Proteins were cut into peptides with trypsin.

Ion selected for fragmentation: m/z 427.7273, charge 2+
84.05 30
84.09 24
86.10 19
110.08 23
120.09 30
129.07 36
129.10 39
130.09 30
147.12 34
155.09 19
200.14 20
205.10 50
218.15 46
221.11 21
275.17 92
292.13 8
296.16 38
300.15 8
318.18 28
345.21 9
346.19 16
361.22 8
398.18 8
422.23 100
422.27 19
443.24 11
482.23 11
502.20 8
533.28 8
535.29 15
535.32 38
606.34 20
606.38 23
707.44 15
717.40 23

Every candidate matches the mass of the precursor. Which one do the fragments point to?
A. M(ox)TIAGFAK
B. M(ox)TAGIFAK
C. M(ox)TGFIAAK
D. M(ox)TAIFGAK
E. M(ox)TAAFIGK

D fits best.

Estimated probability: 98%
Fragment annotation:
218.15  y2
275.17  y3
422.23  y4
535.32  y5
129.10  y1-H2O
130.09  y1-NH3
200.14  y2-H2O
345.21  y7-H2O²⁺
292.13  a3
318.18  int IFG
86.10  immonium L/I